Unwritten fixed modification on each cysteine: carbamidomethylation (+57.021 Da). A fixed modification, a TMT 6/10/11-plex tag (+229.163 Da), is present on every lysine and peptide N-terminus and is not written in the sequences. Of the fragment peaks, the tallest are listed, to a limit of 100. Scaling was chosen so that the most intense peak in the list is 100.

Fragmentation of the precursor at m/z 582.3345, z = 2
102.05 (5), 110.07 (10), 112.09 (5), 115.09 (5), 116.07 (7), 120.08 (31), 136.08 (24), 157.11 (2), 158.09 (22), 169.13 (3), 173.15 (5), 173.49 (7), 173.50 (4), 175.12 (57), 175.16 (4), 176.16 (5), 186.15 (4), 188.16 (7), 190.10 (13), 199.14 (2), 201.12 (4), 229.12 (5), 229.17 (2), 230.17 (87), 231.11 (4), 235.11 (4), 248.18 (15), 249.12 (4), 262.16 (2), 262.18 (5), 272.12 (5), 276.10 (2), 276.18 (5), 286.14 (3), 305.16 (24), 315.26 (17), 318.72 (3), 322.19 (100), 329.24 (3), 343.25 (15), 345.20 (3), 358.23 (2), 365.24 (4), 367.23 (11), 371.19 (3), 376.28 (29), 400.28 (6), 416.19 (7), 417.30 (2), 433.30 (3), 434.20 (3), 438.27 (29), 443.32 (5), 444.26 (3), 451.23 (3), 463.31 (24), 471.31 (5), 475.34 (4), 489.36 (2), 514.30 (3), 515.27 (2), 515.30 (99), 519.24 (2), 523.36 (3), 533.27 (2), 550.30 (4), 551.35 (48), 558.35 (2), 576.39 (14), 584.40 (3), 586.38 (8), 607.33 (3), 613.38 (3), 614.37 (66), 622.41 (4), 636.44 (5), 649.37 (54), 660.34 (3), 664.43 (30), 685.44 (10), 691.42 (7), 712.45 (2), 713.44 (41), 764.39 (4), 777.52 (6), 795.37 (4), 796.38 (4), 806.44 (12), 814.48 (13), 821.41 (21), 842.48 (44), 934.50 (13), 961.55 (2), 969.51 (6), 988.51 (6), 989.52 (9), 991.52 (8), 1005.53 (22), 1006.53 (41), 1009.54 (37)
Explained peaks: y1 at 175.12 | y2 at 322.19 | y3 at 451.23 | y4 at 550.30 | y5 at 649.37 | y6 at 764.39 | y7 at 821.41 | b1 at 343.25 | b2 at 400.28 | b3 at 515.30 | b4 at 614.37 | b5 at 713.44 | b6 at 842.48 | y1-H2O at 157.11 | y1-NH3 at 158.09 | y2-NH3 at 305.16 | y3-NH3 at 434.20 | y4-NH3 at 533.27 | a1 at 315.26 | a4 at 586.38 | a5 at 685.44 | a6 at 814.48 | internal VV at 199.14 | internal VE-CO at 201.12 | internal VE at 229.12 | internal GDV at 272.12 | internal GDVV at 371.19 | imm(E) at 102.05 | imm(R-NH3) at 112.09 | imm(F) at 120.08 | cleaved tag at 230.17
Proposed sequence: LGDVVEFR
ID confidence: 0.99
Modified residues: only the fixed ones | Mass error: -0.4 ppm | Intensity explained: 56% | Backbone bonds with an ion: 7 of 7 | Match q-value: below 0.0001 | Measured neutral mass: 1162.654 Da | Order taken from the database: none

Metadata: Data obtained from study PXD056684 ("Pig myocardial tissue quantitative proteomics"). Sample organism: Sus scrofa domesticus. Sample conditions: strain: Large White; material: myocardial tissue. Digestion protease: trypsin. Note that the data were acquired on Orbitrap Fusion with HCD fragmentation.